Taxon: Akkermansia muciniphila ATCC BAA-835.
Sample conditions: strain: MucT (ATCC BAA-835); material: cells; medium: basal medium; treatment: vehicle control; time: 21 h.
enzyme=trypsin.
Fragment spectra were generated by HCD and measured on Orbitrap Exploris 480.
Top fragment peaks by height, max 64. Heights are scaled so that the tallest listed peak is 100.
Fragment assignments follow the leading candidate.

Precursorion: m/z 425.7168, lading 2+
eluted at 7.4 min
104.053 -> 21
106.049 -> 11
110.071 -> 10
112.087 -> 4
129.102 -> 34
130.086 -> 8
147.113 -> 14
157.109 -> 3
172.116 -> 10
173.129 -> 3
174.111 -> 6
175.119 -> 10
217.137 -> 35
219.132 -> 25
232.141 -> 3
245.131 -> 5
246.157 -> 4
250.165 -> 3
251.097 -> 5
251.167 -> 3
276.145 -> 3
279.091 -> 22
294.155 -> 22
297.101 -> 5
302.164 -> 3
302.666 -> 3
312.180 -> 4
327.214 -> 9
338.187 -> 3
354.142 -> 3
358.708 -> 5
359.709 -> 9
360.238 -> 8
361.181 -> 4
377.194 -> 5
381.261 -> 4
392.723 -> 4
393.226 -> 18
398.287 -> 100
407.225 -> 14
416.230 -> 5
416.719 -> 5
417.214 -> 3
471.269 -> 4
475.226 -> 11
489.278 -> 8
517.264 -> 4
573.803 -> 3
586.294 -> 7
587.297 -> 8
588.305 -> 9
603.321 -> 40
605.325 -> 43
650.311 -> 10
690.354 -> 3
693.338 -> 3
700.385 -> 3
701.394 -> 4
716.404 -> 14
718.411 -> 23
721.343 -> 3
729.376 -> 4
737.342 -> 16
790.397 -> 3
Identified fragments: 175.119 = y1+, 246.157 = y2+, 361.181 = y3+, 650.311 = y6+, 737.342 = y7+, 157.109 = y1-H2O+, 173.129 = a2+, 112.087 = imm R-NH3
Suggested sequence: ISSTTDAR (prob. 90%)
Formula: C33H59N11O15
Monoisotopic mass: 849.4192 Da
Bonds covered: 5 of 7
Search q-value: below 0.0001
Protein match: TPR repeat-containing protein (Amuc_1776, B2UMN8)
Location: 288-295
Neutral mass: 849.419 Da
Stretches of unproven order: S3-T5
Likely also present: MLNEGRK [z=2] - 147.113 = y1+, 245.131 = b2+, 360.238 = y3+, 489.278 = y4+, 603.321 = y5+, 716.404 = y6+